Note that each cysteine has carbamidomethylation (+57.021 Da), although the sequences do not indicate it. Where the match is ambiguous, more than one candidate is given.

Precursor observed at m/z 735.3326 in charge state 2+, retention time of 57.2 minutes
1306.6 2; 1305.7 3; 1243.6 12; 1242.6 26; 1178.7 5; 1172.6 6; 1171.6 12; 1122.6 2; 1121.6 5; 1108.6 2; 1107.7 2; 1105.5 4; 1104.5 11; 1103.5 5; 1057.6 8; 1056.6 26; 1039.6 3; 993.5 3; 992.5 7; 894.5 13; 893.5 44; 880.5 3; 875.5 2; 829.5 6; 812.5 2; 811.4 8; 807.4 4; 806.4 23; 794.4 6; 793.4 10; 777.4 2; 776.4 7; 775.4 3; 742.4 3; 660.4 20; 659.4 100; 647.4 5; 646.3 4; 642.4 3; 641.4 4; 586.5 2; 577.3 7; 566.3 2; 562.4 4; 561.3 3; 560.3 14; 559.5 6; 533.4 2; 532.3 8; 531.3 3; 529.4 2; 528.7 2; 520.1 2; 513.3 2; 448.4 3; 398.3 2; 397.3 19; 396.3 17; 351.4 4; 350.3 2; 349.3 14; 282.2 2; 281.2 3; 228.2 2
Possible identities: {"QVADYSM(+15.99)PNVSDK": "99%"}
Modified residues: oxidation on M7; Calculated monoisotopic mass: 1468.6504 Da; Share of listed intensity explained: 84%; Backbone bonds with an ion: 9 of 12; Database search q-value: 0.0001; Taxon: Bdellovibrio bacteriovorus
Peak annotations:
| m/z | ion |
|---|---|
| 228.2 | b2 |
| 281.2 | b3-H2O |
| 349.3 | y3 |
| 350.3 | y3 isotope |
| 396.3 | b4-H2O |
| 397.3 | b4-NH3 |
| 398.3 | b4-NH3 isotope |
| 448.4 | y4 |
| 560.3 | b5-NH3 |
| 561.3 | b5-NH3 isotope |
| 562.4 | y5 |
| 577.3 | b5 |
| 641.4 | y6-H2O |
| 646.3 | b6-H2O |
| 647.4 | b6-NH3 |
| 659.4 | y6 |
| 660.4 | y6 isotope |
| 793.4 | b7-H2O |
| 806.4 | y7 |
| 807.4 | y7 isotope |
| 811.4 | b7 |
| 812.5 | b7 isotope |
| 875.5 | y8-H2O |
| 880.5 | a8 |
| 893.5 | y8 |
| 894.5 | y8 isotope |
| 1039.6 | y9-NH3 |
| 1056.6 | y9 |
| 1057.6 | y9 isotope |
| 1103.5 | b10-H2O |
| 1104.5 | b10-NH3 |
| 1105.5 | b10-NH3 isotope |
| 1121.6 | b10 |
| 1122.6 | b10 isotope |
| 1171.6 | y10 |
| 1172.6 | y10 isotope |
| 1242.6 | y11 |
| 1243.6 | y11 isotope |
| 1305.7 | b12-H2O |

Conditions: The sample: organism: Bdellovibrio bacteriovorus; material: cells; extract: sucrose gradient top fraction (soluble cytosolic proteins); method: LTQ Orbitrap Velos, CID, 120 min stepped gradient. The digestion used trypsin. The data were collected using CID fragmentation. The fragment scans are low resolution (about ±0.5 m/z).